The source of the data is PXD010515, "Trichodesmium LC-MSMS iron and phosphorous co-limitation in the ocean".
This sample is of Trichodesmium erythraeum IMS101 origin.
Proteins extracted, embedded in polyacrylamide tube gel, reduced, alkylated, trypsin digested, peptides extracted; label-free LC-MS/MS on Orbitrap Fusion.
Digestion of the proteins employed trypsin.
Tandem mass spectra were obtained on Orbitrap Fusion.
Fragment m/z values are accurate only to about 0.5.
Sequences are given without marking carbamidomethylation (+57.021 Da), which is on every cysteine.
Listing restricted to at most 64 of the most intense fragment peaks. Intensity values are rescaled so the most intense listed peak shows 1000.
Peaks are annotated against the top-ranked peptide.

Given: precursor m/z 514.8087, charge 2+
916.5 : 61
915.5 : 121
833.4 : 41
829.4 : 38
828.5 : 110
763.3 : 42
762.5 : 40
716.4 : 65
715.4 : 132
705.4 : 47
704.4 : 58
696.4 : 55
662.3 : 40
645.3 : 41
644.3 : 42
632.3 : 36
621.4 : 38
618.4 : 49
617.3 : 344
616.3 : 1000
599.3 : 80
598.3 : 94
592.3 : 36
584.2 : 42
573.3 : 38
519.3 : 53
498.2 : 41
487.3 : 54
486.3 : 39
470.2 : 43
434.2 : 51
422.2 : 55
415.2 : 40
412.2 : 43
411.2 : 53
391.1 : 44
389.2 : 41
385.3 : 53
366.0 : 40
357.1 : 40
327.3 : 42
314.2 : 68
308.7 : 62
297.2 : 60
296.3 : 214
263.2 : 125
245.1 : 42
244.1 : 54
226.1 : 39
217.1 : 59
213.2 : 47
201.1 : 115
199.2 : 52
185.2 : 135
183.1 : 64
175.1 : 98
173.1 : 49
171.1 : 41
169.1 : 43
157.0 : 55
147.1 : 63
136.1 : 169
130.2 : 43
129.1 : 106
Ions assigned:
175.1  y1 +R
519.3  y5
616.3  y6 +P
308.7  y6²⁺
715.4  y7 +V
828.5  y8 +L
915.5  y9 +S
201.1  b2 +IS
314.2  b3 +L
244.1  y2-H2O
598.3  y6-H2O
183.1  b2-H2O
296.3  b3-H2O
173.1  a2
385.3  a4
617.3  y6 M+1
716.4  y7 M+1
829.4  y8 M+1
916.5  y9 M+1
Suggested sequence: ISLVPGSLSR
Estimated confidence: 99%
Lower-ranked matches: n/a
PTMs: none | Calculated monoisotopic mass: 1027.6026 Da | Share of listed intensity explained: 54% | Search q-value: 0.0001 | From protein: Rqc2 homolog RqcH (rqcH, Q110R4) | Residues: 184-193 | Organism: Trichodesmium erythraeum | Order taken from the database: G6-S9